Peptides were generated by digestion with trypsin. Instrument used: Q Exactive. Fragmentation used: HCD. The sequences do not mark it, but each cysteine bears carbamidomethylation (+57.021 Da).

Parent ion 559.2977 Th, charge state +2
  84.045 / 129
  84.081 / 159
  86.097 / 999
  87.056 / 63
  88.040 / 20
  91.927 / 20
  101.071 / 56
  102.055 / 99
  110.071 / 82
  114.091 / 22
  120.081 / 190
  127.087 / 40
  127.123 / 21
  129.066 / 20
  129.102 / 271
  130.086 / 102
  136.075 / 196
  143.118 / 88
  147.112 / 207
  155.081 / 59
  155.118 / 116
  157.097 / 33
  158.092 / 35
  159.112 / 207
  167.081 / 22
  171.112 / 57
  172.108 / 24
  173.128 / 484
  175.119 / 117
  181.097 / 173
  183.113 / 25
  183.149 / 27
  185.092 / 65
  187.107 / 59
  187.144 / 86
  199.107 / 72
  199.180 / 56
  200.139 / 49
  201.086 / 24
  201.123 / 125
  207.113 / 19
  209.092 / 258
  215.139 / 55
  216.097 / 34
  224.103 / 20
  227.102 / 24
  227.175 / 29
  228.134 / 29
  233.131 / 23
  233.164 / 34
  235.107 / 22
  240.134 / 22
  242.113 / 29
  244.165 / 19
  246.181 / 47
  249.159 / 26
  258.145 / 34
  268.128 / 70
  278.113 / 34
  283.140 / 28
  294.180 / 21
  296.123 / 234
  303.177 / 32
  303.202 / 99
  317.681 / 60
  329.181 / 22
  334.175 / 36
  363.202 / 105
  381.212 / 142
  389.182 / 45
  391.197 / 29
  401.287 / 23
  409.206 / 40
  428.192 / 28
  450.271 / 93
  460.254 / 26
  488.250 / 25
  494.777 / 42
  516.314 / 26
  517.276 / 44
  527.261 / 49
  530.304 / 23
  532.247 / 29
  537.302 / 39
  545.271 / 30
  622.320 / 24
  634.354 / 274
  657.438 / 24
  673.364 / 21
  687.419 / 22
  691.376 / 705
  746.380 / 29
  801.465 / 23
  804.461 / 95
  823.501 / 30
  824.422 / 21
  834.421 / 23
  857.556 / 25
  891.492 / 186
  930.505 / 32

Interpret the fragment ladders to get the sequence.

The precursor has m/z 559.2977 and charge 2+, which gives a neutral mass of 1116.581 Da.

From a start of water plus a proton (19.018), the y ions read from the C-terminal end:
y1 147.112: +128.094 = K
y2 246.181: +99.069 = V
y3 303.202: +57.021 = G
y4 450.271: +147.069 = F
y5 537.302: +87.031 = S
y6 634.354: +97.052 = P
y7 691.376: +57.022 = G
y8 804.461: +113.085 = L/I
y9 891.492: +87.031 = S
Remainder from the last y ion to MH+: 226.10 = possibly E + P (order not shown)

Sequence with mass gaps: [226.10 Da]SLGPSFGVK. L stands for leucine or isoleucine, which have the same mass.

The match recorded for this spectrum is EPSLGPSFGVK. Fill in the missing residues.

226.10: EP, 226.095 by calculation
Peptide mass: 1116.582 Da (calculated).

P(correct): 99%
Identified fragments:
84.05 imm E-18
84.08 imm K-17
86.10 imm L/I
102.06 a1
120.08 imm F
127.09 internal-GP-28
129.10 y1-18
130.09 y1-17
143.12 internal-LG-28
147.11 y1
155.08 internal-GP
157.10 internal-GV
167.08 internal-PS-18
171.11 internal-LG
173.13 internal-SL-28
183.11 internal-SL-18
185.09 internal-PS
199.11 a2
201.12 internal-SL
207.11 internal-SF-28
209.09 b2-18
224.10 internal-GPS-18
227.10 b2
235.11 internal-SF
240.13 internal-SLG-18
242.11 internal-GPS
246.18 y2
258.15 internal-SLG
296.12 b3-18
303.20 y3
317.68 y6^2
389.18 internal-GPSF
391.20 internal-SFGV
409.21 b4-18
450.27 y4
488.25 internal-PSFGV
494.78 y10^2
537.30 y5
634.35 y6
673.36 y7-18
691.38 y7
804.46 y8
891.49 y9